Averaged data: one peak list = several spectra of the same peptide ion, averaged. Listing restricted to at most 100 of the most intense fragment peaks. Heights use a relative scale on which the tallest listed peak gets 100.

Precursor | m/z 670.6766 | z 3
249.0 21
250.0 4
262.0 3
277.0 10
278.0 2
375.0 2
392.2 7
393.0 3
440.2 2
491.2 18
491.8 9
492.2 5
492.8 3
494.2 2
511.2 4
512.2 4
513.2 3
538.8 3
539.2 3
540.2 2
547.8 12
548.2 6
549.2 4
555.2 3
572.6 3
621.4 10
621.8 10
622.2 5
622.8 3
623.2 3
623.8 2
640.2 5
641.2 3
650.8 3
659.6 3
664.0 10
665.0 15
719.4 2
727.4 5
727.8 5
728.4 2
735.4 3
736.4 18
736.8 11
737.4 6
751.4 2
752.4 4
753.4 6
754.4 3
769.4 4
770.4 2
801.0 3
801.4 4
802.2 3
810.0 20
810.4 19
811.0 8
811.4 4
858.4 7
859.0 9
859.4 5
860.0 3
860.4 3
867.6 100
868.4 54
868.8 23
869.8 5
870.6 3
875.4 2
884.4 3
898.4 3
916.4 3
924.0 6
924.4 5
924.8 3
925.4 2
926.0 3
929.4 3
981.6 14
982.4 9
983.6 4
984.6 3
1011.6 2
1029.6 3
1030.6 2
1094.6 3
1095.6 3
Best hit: YLDFETFLPMLQHISR, confident, 99%
Mods: none
Molecular formula: C94H140N22O25S
Theoretical neutral mass: 2009.0081 Da
Share of listed intensity explained: 45%
Stretches of unproven order: E5-T6, L11-Q12, H13-R16
Peaks accounted for:
512.2  y4
753.4  y6
884.4  y7
981.6  y8
491.2  y8 2+
1094.6  y9
547.8  y9 2+
621.8  y10 2+
736.8  y12 2+
810.4  y13 2+
867.6  y14 2+
924.0  y15 2+
277.0  b2
392.2  b3
769.4  b6
916.4  b7
1029.6  b8
249.0  a2
665.0  p-H2O 3+
754.4  y6 M+1
770.4  b6 M+1
982.4  y8 M+1
1030.6  b8 M+1

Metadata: The sample was sourced from Danio rerio. The experiment used CID for fragmentation. The fragment scans are low resolution (about ±0.5 m/z).